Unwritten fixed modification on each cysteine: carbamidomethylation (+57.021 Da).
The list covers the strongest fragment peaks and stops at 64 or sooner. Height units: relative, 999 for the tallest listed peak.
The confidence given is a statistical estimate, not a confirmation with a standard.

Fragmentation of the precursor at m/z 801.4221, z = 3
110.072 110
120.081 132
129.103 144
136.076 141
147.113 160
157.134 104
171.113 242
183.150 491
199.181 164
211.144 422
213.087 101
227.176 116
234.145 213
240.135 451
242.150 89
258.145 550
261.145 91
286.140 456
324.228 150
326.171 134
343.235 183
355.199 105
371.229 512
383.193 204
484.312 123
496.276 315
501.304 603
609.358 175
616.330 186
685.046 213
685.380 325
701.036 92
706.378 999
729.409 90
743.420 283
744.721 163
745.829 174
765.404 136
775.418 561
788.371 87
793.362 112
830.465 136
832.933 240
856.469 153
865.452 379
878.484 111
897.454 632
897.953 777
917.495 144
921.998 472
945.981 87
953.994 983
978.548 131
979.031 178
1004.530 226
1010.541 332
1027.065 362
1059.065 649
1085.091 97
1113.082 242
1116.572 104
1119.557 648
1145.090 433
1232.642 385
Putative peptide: IGDPLLEDTRM[Oxidation]GPLINRPHLE (confidence 99%)
Modifications: oxidation on M11 | Calculated monoisotopic mass: 2401.2424 Da | Precursor mass error: +0.9 ppm | Protein: 4-trimethylaminobutyraldehyde dehydrogenase (ALDH9A1, P49189) | Precursor neutral mass: 2401.244 Da | Order taken from the database: T9-L14, N16-H19, L20-E21
Peak identities: 706.378 [y18^3] | 953.994 [y16^2] | 897.953 [y15^2 M+1] | 1059.065 [y18^2] | 897.454 [y15^2] | 775.418 [y13^2] | 258.145 [a3] | 921.998 [y16-64^2] | 286.140 [b3] | 1145.090 [y20^2] | 865.452 [y15-64^2] | 1027.065 [y18-64^2] | 1010.541 [y17^2] | 496.276 [b5] | 743.420 [y13-64^2] | 1113.082 [y20-64^2] | 171.113 [b2] | 832.933 [y14^2] | 383.193 [b4] | 609.358 [b6] | 744.721 [y19^3] | 324.228 [internal-PLL] | 765.404 [y6] | 326.171 [internal-DPL] | 878.484 [y7] | 110.072 [imm H] | 355.199 [a4] | 1116.572 [y19^2] | 261.145 [y2]

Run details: The sample under study is from Homo sapiens. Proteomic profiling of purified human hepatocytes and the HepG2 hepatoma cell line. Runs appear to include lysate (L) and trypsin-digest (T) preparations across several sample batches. Experimental condition: method: Q Exactive, LC-MS/MS. The experiment used HCD for fragmentation.